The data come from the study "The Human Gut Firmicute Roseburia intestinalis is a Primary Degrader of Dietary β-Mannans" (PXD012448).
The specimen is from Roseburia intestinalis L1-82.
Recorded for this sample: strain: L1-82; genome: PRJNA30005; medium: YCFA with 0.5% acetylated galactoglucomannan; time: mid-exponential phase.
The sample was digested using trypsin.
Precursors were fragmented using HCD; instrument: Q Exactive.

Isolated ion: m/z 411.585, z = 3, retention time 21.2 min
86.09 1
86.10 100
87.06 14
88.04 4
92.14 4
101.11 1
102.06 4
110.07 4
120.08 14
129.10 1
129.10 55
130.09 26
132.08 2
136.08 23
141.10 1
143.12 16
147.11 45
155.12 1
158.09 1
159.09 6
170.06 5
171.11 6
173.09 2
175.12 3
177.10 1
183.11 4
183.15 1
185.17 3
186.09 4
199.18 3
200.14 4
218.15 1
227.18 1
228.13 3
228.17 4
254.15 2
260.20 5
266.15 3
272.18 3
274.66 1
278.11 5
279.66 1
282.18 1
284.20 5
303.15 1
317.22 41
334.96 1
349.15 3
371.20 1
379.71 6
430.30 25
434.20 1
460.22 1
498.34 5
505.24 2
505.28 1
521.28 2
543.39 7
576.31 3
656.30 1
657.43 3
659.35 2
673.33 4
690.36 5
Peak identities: 147.11 (y_1 +K), 260.20 (y_2 +I), 317.22 (y_3 +G), 430.30 (y_4 +I), 543.39 (y_5 +I), 657.43 (y_6 +N), 228.17 (b_2 +VK), 505.28 (b_4 +YN), 576.31 (b_5 +A), 690.36 (b_6 +N), 129.10 (y_1-H2O), 130.09 (y_1-NH3), 279.66 (b_5-H2O²⁺), 673.33 (b_6-NH3), 143.12 (internal-IG-CO), 158.09 (internal-NA-CO), 171.11 (internal-IG), 186.09 (internal-NA), 199.18 (internal-II-CO), 200.14 (internal-NI-CO), 227.18 (internal-II), 228.13 (internal-NI), 278.11 (internal-YN), 284.20 (internal-IIG), 349.15 (internal-YNA), 86.10 (immonium L/I), 87.06 (immonium N), 101.11 (immonium K), 136.08 (immonium Y)
Top hit: VKYNANIIGIK (99%)
Intensity explained: 81% | Cleavages seen: 8 of 10 | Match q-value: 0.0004 | Protein match: Ktr system potassium uptake protein A (ktrA, C7G7C0) | Position in protein: 169-179 | Organism: Roseburia intestinalis | Neutral mass: 1231.733 Da | Residues whose order the peaks leave open: V1-K2, Y3-N4